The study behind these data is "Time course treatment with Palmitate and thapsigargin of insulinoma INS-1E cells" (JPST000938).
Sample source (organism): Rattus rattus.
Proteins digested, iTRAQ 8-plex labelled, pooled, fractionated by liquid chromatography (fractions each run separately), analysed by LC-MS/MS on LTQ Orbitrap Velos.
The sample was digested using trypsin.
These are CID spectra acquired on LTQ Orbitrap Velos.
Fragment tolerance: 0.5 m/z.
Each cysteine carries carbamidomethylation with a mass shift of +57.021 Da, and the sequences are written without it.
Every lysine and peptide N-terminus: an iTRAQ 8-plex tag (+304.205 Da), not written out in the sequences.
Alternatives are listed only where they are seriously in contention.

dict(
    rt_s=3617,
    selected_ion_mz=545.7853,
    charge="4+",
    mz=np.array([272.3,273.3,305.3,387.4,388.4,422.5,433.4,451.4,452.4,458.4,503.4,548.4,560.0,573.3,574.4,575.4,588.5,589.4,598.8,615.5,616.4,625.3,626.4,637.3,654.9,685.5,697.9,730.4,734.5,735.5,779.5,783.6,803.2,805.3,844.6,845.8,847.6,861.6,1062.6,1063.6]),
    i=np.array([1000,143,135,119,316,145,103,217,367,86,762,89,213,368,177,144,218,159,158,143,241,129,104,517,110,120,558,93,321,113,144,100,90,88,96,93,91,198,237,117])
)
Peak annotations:
272.3: y2 +PR
387.4: y3 +D
458.4: y4 +A
573.3: y5 +D
503.4: y6++ +K
560.0: y7++ +I
783.6: y10++ +DNW(+31.99)
452.4: b1 +F
615.5: b2 +Y
730.4: b3 +D
844.6: b4 +N
1062.6: b5 +W(+31.99)
588.5: b6++ +I
574.4: y5 iso1
1063.6: b5 iso1
Shortlist:
1. FYDNW(+31.99)IKDADPR, 90%
Theoretical neutral mass: 2179.1159 Da; Precursor mass error: -1.8 ppm; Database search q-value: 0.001; Protein match: Very long chain fatty acid elongase 7 (Elovl7, D4ADY9); Order not fixed by the main ion series: P11-R12